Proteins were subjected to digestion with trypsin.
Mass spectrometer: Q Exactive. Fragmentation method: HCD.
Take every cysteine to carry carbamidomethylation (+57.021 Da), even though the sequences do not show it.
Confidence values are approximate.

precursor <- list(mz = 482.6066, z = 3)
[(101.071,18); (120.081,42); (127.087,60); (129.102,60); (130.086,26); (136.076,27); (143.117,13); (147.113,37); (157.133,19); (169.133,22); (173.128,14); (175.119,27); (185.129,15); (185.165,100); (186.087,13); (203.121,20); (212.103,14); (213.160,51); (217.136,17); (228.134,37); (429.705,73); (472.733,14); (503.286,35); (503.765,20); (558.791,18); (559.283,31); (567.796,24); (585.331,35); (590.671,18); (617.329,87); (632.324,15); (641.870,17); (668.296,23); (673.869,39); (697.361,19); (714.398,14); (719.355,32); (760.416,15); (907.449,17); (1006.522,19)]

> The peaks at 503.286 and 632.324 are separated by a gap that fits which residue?
The gap is 129.038, which matches glutamate (E), residue mass 129.043.

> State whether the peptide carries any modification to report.
Affirmative: oxidation on M6.

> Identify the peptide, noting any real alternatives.
1. VLVQVM[Oxidation]KEPTGTK	very high, 99%

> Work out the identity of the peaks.
immonium Q 101.071; y1-H2O 129.102; y1-NH3 130.086; y1 147.113; a2 185.165; b2 213.160; internal VQ 228.134; y5 503.286; y9^2 503.765; y10-H2O^2 558.791; y10-NH3^2 559.283; y10^2 567.796; y11-CH4SO^2 585.331; y11^2 617.329; y6 632.324; y12-CH4SO^2 641.870; y12^2 673.869; y7 760.416; y8 907.449; y9 1006.522

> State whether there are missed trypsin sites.
Missed sites: 1, after K7.